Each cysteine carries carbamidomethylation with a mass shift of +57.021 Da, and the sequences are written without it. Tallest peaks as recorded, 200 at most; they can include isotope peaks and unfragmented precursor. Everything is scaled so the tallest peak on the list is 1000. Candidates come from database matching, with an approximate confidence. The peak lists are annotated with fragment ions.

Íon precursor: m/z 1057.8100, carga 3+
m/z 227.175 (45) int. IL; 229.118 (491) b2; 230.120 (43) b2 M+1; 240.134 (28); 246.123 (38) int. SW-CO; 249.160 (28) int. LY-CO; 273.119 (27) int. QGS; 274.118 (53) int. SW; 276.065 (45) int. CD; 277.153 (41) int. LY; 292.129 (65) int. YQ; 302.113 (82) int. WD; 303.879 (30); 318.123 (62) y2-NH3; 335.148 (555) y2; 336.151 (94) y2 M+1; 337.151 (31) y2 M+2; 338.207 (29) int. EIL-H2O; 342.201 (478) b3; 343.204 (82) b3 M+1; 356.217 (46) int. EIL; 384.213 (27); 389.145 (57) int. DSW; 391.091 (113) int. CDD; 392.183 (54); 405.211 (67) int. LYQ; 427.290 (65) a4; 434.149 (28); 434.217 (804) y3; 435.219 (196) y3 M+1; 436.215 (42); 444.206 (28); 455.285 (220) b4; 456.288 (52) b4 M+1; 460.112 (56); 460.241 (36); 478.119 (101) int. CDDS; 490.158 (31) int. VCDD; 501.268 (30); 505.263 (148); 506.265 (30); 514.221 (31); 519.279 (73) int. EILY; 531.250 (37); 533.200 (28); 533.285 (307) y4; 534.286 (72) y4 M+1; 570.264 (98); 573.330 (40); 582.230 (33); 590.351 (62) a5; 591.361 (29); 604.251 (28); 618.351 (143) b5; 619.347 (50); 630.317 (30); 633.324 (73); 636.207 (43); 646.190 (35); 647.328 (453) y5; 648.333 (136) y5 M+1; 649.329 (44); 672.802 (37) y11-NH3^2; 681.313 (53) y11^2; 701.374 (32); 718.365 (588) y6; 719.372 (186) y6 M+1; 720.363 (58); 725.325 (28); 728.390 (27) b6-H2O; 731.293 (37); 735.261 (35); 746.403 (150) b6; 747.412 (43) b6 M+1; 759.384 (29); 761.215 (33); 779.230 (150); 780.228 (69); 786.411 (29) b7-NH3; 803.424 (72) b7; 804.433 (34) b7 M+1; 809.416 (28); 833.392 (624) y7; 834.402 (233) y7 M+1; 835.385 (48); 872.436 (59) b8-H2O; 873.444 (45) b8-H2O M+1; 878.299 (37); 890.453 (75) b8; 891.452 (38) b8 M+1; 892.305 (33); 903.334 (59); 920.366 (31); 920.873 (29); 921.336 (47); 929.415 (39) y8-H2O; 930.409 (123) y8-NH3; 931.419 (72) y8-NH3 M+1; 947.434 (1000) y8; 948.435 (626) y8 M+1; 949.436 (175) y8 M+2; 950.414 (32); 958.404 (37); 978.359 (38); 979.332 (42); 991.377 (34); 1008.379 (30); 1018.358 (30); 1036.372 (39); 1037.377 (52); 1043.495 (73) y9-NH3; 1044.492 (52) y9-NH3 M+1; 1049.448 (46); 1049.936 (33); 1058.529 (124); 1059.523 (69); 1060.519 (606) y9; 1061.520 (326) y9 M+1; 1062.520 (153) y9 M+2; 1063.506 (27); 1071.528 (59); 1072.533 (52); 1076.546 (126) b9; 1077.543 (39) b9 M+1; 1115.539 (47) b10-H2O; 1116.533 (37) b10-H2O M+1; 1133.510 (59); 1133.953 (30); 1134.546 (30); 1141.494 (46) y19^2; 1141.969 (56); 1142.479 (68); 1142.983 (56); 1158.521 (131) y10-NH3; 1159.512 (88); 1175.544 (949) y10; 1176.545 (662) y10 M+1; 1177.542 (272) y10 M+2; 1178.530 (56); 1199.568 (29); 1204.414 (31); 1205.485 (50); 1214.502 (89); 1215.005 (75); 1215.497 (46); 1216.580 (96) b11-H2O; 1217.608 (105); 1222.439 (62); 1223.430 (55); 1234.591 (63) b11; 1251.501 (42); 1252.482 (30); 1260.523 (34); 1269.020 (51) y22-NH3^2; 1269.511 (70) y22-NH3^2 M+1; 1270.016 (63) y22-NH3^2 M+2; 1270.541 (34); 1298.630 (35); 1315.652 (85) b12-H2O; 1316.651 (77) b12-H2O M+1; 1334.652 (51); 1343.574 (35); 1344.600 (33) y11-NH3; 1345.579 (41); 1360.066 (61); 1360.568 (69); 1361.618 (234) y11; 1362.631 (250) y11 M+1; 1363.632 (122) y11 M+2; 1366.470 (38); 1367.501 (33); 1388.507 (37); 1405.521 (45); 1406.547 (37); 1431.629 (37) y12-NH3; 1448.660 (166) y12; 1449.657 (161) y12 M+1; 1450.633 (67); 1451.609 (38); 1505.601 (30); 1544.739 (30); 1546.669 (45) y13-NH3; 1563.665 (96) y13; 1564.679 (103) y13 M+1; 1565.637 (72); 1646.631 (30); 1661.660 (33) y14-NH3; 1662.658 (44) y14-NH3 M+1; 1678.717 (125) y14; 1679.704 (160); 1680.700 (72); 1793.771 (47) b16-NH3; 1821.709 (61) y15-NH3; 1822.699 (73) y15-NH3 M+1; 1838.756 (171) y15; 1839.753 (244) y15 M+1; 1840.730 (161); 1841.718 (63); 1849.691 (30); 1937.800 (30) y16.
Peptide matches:
1. VEILYQGSWGTVCDDSWDLNDANVVCR (prob. 99%)
Modifications: only the fixed ones
Calculated monoisotopic mass: 3170.4073 Da
Precursor error: +0.3 ppm
Intensity explained: 76%
Backbone bonds with an ion: 23 of 26
Residues whose order the peaks leave open: V1-E2, G10-T11, C26-R27

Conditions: Recorded for this sample: strain: C57BL/6J; material: feces; treatment: 20% casein protein diet. Peptides were produced with trypsin as the protease. Peptides were fragmented with HCD and the spectra were recorded on Q Exactive HF.